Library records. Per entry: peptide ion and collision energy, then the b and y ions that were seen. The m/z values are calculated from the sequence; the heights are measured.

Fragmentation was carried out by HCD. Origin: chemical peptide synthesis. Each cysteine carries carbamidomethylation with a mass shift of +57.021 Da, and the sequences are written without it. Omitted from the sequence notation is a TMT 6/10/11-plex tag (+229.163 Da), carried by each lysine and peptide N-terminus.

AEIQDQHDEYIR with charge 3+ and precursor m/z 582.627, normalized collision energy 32
175.1190 38 y1
288.2030 7 y2
301.2073 7 b1
416.7010 49 y6 2+
430.2499 50 b2
451.2664 19 y3
480.7303 10 y7 2+
526.2722 10 b7 2+
538.2438 7 y8 2+
543.3340 50 b3
580.3090 39 y4
583.7856 28 b8 2+
602.2731 1 y9 2+
648.3069 20 b9 2+
658.8151 4 y10 2+
671.3926 23 b4
695.3359 80 y5
729.8386 15 b10 2+
786.4195 100 b5
832.3948 42 y6
914.4781 36 b6
960.4534 7 y7
1075.4803 11 y8
1203.5389 2 y9

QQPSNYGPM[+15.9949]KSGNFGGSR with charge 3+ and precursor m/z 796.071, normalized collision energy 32
120.0811 4 F immonium
175.1190 39 y1
262.1510 4 y2
319.1725 5 y3
358.2288 71 b1
376.1939 13 y4
486.2874 100 b2
523.2623 8 y5
569.8120 12 y9 2+
670.3721 11 b4
691.8560 10 y11 2+
694.3267 21 y7
720.3668 18 y12 2+
781.3588 23 y8
784.4151 54 b5
801.8984 7 y13 2+
803.4266 10 b10 2+
846.9426 6 b11 2+
932.4748 8 b13 2+
947.4784 22 b6
950.9623 48 y16 2+
1004.4999 31 b7
1006.0090 7 b14 2+
1014.9916 14 y17 2+
1106.5465 10 b17 2+

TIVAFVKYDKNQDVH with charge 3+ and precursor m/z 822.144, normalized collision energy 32
156.0768 100 y1
255.1452 16 y2
331.2179 16 b1
444.3019 11 b2
543.3704 11 b3
609.4047 5 b7 2+
614.4075 11 b4
748.4499 37 b9 2+
761.4759 11 b5
926.0119 5 y11 2+
961.5305 5 y12 2+
969.5315 16 y6
1011.0646 5 y13 2+
1105.6431 26 b13 2+
1155.1772 37 b14 2+

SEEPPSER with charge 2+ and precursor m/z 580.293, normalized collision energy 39
175.1190 48 y1
317.2022 14 b1
446.2448 26 b2
575.2874 97 b3
585.2991 100 y5
672.3402 10 b4
714.3417 11 y6
843.3843 7 y7
856.4250 7 b6
985.4676 10 b7

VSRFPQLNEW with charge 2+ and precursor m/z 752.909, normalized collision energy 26
205.0972 6 y1
329.2386 14 b1
334.1397 4 y2
408.7501 4 b5 2+
416.2707 2 b2
448.1827 4 y3
472.7794 11 b6 2+
529.3214 12 b7 2+
561.2667 2 y4
572.3718 11 b3
586.3429 18 b8 2+
650.8642 100 b9 2+
719.4402 13 b4
786.3781 14 y6
816.4929 2 b5
933.4465 5 y7
944.5515 6 b6
1057.6356 6 b7
1089.5476 1 y8
1171.6785 7 b8
1176.5796 13 y9
1300.7211 6 b9

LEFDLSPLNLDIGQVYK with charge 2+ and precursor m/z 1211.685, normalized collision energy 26
343.2543 17 b1
376.2757 33 y1
472.2969 27 b2
539.3391 40 y2
619.3653 15 b3
638.4075 17 y3
734.3922 91 b4
744.9348 4 y11 2+
766.4661 8 y4
788.4508 1 y12 2+
823.4875 41 y5
847.4763 49 b5
934.5083 100 b6
936.5716 66 y6
1031.5610 2 b7
1040.5619 1 y16 2+
1051.5985 26 y7
1144.6451 16 b8
1164.6826 14 y8
1258.6881 14 b9
1278.7255 15 y9
1371.7721 15 b10
1391.8096 4 y10
1486.7991 43 b11
1488.8623 67 y11
1575.8944 29 y12
1599.8832 15 b12
1656.9047 4 b13
1688.9784 32 y13
1784.9631 7 b14
1804.0054 7 y14
1884.0316 10 b15
1951.0739 7 y15

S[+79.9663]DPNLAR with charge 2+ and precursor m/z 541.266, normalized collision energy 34
175.1190 26 y1
246.1561 3 y2
359.2401 2 y3
397.1686 7 b1
512.1955 42 b2
570.3358 100 y5
685.3628 4 y6
723.2912 7 b4
836.3752 3 b5
907.4124 3 b6

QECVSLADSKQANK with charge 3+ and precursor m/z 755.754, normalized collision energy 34
358.2288 16 b1
376.2757 12 y1
487.2714 16 b2
490.3187 9 y2
523.8398 4 y5 2+
561.3558 13 y3
567.3558 100 y6 2+
624.8693 9 y7 2+
647.3020 10 b3
660.3878 7 y8 2+
689.4144 11 y4
716.9298 6 y9 2+
746.3704 12 b4
760.4459 14 y10 2+
788.9239 7 b10 2+
809.9800 6 y11 2+
833.4025 10 b5
852.9532 9 b11 2+
888.4717 6 b12 2+
889.9954 11 y12 2+
945.4932 9 b13 2+
946.4865 10 b6
954.5167 13 y13 2+
1017.5236 2 b7
1132.5505 18 b8

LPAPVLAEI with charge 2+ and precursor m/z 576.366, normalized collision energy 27
132.1019 4 y1
261.1445 12 y2
332.1816 10 y3
343.2543 7 b1
511.3441 20 b3
707.4653 100 b5
820.5494 46 b6
891.5865 48 b7
1020.6291 12 b8

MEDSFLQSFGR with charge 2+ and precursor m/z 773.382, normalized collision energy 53
175.1190 41 y1
232.1404 11 y2
361.2107 31 b1
379.2088 8 y3
466.2408 8 y4
490.2533 22 b2
594.2994 2 y5
605.2802 100 b3
692.3123 51 b4
707.3835 3 y6
839.3807 12 b5
941.4839 5 y8

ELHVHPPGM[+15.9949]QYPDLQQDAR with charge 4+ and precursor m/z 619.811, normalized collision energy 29
175.1190 6 y1
246.1561 20 y2
305.1815 2 b3 2+
359.2128 2 b1
361.1830 5 y3
366.2082 7 b8 3+
415.2200 15 b9 3+
423.2452 9 b5 2+
457.9062 8 b10 3+
471.7356 13 y8 2+
472.2969 2 b2
489.2416 11 y4
512.2607 3 b11 3+
548.8087 19 b8 2+
553.2673 1 y9 2+
609.3558 7 b3
617.3002 14 y5
622.3264 44 b9 2+
686.3557 57 b10 2+
708.4242 11 b4
730.3842 21 y6
767.8873 12 b11 2+
845.4831 26 b5
873.9272 9 b13 2+
930.4692 1 b14 2+
942.4639 100 y8
1105.5272 2 y9

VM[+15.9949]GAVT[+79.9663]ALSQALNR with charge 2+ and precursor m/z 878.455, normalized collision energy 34
175.1190 39 y1
289.1619 12 y2
329.2386 100 b1
402.2459 10 y3
476.2740 17 b2
533.2955 10 b3
601.3416 17 y5
604.3326 25 b4
688.3737 43 y6
703.4010 21 b5
801.4577 24 y7
872.4948 86 y8
1068.5363 5 b8
1427.6713 3 y13

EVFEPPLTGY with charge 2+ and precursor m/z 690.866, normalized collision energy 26
182.0812 9 y1
239.1026 7 y2
340.1503 14 y3
359.2128 1 b1
458.2812 3 b2
550.2871 2 y5
605.3496 8 b3
647.3399 30 y6
734.3922 100 b4
831.4450 12 b5
928.4977 1 b6
1041.5818 36 b7
1142.6295 6 b8
1199.6510 2 b9

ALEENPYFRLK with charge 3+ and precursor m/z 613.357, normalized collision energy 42
301.2073 70 b1
323.2341 5 y3 2+
376.2757 85 y1
396.7683 7 y4 2+
414.2914 50 b2
478.3000 1 y5 2+
489.3598 67 y2
526.8264 28 y6 2+
543.3340 71 b3
583.8478 36 y7 2+
645.4609 3 y3
648.3691 14 y8 2+
672.3766 70 b4
675.3562 12 b9 2+
712.8904 9 y9 2+
731.8983 3 b10 2+
769.4324 19 y10 2+
786.4195 100 b5
792.5293 5 y4
883.4723 3 b6
955.5927 3 y5
1046.5356 5 b7
1052.6454 16 y6
1166.6884 7 y7
1193.6040 3 b8
1295.7310 4 y8
1424.7736 3 y9